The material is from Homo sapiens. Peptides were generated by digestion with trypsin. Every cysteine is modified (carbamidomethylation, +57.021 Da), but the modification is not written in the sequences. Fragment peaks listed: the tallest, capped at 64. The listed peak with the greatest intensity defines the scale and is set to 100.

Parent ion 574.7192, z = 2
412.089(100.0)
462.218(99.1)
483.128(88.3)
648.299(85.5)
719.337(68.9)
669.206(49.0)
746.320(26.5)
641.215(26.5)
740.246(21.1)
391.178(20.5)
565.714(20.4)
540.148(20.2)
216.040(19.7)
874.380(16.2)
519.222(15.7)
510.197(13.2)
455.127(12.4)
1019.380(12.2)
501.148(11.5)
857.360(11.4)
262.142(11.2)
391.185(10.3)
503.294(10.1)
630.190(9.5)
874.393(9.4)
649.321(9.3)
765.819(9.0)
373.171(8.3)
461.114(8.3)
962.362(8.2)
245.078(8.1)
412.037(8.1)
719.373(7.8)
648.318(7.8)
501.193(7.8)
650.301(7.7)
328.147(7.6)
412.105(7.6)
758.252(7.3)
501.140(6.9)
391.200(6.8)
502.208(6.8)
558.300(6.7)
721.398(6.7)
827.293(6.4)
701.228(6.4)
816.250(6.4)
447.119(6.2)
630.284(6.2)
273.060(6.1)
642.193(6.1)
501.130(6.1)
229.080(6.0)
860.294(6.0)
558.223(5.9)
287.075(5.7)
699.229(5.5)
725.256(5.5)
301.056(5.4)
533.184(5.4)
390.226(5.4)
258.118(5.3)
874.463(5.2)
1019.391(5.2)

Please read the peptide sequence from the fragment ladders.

The neutral mass of the precursor (m/z 574.7192, 2+) is 1147.424 Da.

y ions, from the C-terminus, starting at water plus a proton (19.018):
y2 262.142: +243.124 = possibly D + K, or R + S (order not shown)
y3 391.185: +129.043 = E
y4 462.218: +71.033 = A
y5 648.299: +186.081 = W
y6 719.337: +71.038 = A
y7 962.362: +243.025 = Y(+79.97)
y8 1019.391: +57.029 = G
From the end of the y ladder to the whole peptide (MH+): 129.04 = E

The b series goes from the N-terminus, and its starting value is a proton (1.007):
b ion 501.140: +500.133 = a stretch of undetermined residues
b ion 758.252: +257.112 = possibly A + W, or E + Q (order not shown)
From the end of the b ladder to the whole peptide (MH+, less water): 372.17 = a gap consistent with W + W

So far the sequence reads EGY(ph)AWAE[243.124], with masses in place of the unread parts.

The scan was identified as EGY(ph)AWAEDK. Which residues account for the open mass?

Gap 243.124 -> DK (243.122)
Whole peptide: calculated 1147.422 Da, measured 1147.424.

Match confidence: very high
Matched peaks: Y(ph) immonium (216.04), int(ED) (245.08), y2 (262.14), y3-H2O (373.17), y3 (391.19), b3-H2O (412.09), y4 (462.22), b4-H2O (483.13), b4 (501.14), y8-H2O²⁺ (501.19), y8²⁺ (510.20), p-H2O²⁺ (565.71), y5-H2O (630.28), y5 (648.30), b5-H2O (669.21), y6 (719.34), b6-H2O (740.25), b6 (758.25), y7 (962.36), y8 (1019.39)